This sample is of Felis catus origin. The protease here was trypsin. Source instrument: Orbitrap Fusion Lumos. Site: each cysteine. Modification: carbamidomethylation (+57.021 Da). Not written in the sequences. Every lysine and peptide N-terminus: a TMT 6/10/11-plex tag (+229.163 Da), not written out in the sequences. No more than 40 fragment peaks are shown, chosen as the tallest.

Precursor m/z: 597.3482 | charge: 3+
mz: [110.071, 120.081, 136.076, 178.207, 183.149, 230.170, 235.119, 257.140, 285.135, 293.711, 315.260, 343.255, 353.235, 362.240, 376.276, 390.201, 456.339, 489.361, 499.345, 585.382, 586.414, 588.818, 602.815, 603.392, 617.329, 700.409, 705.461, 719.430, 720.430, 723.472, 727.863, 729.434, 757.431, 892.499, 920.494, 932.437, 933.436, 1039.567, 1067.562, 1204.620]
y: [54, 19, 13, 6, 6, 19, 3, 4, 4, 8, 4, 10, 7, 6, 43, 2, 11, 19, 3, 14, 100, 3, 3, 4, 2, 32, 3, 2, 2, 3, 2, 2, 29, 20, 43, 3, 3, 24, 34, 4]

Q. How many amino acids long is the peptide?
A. A total of 11 residues.

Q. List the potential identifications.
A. LIEN[Deamidated]GYFHPIK
Estimated confidence: 0.99

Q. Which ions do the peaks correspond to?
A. 586.41 y3+, 110.07 imm(H), 376.28 y1+, 920.49 b6+, 1067.56 b7+, 700.41 b4+, 757.43 b5+, 1039.57 a7+, 892.50 a6+, 489.36 y2+, 230.17 cleaved tag, 120.08 imm(F), 585.38 b3+, 136.08 imm(Y), 456.34 b2+, 343.26 b1+, 293.71 y3++, 362.24 y4++, 1204.62 b8+, 315.26 a1+, 257.14 internal-FH-CO, 285.14 internal-FH, 723.47 y4+, 602.82 b8++, 705.46 y4-H2O+, 235.12 internal-HP, 729.43 a5+

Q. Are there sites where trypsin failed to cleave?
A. Missed cleavages: none.

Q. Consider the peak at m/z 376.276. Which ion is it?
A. The ion y1+ accounts for m/z 376.276: the last residue (K), charge 1+.

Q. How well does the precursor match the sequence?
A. Theoretical m/z 597.3466; mass error +2.7 ppm.

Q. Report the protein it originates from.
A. Sushi domain-containing protein (F13B, A0ABI7W620), residues 218 to 228.